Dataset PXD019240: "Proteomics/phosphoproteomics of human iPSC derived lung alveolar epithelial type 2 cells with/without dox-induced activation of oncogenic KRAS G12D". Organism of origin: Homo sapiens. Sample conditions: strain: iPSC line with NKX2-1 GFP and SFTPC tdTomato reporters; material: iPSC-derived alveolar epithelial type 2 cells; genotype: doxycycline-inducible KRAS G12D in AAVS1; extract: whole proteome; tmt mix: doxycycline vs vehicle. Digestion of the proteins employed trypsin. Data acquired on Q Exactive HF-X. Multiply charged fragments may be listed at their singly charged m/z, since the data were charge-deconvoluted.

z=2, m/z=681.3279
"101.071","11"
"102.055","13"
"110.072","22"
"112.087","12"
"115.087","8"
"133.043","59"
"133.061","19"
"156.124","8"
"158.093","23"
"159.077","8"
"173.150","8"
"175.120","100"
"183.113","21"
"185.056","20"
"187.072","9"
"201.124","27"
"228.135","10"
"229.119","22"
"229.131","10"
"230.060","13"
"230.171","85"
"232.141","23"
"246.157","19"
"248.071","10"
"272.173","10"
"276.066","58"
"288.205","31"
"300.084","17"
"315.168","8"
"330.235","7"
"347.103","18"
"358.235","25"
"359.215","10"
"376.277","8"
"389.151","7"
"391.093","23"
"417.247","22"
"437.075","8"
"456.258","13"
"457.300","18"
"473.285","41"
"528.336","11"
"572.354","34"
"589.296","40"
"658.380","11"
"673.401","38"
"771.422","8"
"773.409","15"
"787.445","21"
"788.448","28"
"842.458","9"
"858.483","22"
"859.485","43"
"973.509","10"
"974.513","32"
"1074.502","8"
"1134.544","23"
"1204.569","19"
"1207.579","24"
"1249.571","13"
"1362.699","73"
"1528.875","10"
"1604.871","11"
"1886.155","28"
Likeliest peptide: LDC(cam)DANTVNLAR
Confidence: 99%
Runners-up: n/a
Modified residues: carbamidomethylation on C3
Calculated monoisotopic mass: 1360.6405 Da
Precursor error: +0.5 ppm
Intensity explained: 36%
Protein match: E3 ubiquitin-protein ligase RNF146 (RNF146, Q9NTX7)
Protein positions: 183-194
Organism: Homo sapiens
Measured neutral mass: 1360.641 Da
Order not fixed by the main ion series: L1-D2, N9-L10
Marked peaks: 112.087 [immonium R-NH3], 133.043 [immonium C(cam)], 158.093 [y1-NH3], 175.120 [y1], 201.124 [a2], 229.119 [b2], 229.131 [y2-NH3], 246.157 [y2], 315.168 [int. NTV], 347.103 [int. C(cam)DA], 389.151 [b3], 391.093 [int. DC(cam)D], 456.258 [y4-NH3], 473.285 [y4], 572.354 [y5], 673.401 [y6], 787.445 [y7], 858.483 [y8], 973.509 [y9]